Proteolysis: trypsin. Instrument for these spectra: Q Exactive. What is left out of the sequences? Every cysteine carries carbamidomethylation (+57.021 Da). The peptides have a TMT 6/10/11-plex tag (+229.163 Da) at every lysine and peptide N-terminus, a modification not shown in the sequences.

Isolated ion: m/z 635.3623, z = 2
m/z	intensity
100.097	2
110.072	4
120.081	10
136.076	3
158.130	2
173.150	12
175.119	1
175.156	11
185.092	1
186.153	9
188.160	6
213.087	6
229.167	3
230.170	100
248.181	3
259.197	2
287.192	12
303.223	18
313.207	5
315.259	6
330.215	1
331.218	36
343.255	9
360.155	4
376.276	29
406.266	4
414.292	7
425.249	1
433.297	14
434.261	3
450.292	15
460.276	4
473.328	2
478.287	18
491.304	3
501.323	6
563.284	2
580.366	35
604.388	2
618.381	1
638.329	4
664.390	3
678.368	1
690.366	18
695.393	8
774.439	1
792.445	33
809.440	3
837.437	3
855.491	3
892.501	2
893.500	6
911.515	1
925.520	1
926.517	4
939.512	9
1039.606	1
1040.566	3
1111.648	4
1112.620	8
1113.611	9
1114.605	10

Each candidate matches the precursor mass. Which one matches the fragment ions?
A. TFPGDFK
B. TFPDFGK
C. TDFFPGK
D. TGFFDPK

TFPDFGK, listed as B. Totals of matched b and y ions: 6 for A, 10 for B, 5 for C and 4 for D.

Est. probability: 99%
Peak labels: 120.08 = immonium F, 185.09 = PD-CO internal, 213.09 = PD internal, 230.17 = cleaved tag, 303.22 = a1, 331.22 = b1, 360.16 = FPD internal, 376.28 = y1, 433.30 = y2, 450.29 = a2, 460.28 = b2-H2O, 478.29 = b2, 580.37 = y3, 678.37 = y4-NH3, 690.37 = b4, 695.39 = y4, 774.44 = y5-H2O, 792.45 = y5, 809.44 = a5, 837.44 = b5, 939.51 = y6